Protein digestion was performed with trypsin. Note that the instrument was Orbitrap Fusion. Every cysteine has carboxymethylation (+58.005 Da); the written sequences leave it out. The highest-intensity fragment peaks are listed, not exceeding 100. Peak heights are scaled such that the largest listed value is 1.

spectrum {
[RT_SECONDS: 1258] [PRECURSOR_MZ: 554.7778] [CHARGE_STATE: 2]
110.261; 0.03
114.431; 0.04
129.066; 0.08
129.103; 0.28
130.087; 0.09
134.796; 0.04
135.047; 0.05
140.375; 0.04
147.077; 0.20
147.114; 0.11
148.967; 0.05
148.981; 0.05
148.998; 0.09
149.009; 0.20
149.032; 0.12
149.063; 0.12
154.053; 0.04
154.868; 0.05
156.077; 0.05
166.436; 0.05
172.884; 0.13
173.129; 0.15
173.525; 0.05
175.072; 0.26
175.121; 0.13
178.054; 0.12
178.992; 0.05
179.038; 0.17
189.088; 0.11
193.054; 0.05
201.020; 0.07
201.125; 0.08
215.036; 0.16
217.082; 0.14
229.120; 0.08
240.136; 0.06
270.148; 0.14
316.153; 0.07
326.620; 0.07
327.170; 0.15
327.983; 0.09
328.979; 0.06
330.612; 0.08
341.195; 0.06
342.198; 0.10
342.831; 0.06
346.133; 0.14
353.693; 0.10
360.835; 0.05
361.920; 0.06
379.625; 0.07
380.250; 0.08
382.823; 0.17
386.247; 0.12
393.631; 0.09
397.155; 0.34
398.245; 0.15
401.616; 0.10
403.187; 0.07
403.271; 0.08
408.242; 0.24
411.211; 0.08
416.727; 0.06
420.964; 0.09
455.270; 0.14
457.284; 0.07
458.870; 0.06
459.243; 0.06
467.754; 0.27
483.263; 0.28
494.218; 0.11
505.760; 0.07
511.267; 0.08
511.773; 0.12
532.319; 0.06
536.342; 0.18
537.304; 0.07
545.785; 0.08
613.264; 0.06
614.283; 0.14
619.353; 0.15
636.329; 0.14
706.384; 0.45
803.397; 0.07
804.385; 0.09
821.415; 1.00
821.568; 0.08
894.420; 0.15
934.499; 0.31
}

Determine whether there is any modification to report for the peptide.
No, none.

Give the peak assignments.
147.114: y1 | 403.271: y3 | 532.319: y4 | 619.353: y5 | 706.384: y6 | 353.693: y6++ | 821.415: y7 | 411.211: y7++ | 934.499: y8 | 467.754: y8++ | 511.267: y9++ | 175.072: b2 | 403.187: b4 | 129.103: y1-H2O | 130.087: y1-NH3 | 386.247: y3-NH3 | 803.397: y7-H2O | 804.385: y7-NH3 | 459.243: y8-NH3++ | 270.148: b3-H2O | 147.077: a2 | 545.785: precursor-H2O++ | 316.153: int. SID

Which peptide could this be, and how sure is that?
SSIDSSEQKK (prob. 0.99)

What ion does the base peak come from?
At m/z 821.415 the ion is y7, which denotes the last 7 residues (DSSEQKK), charge 1+.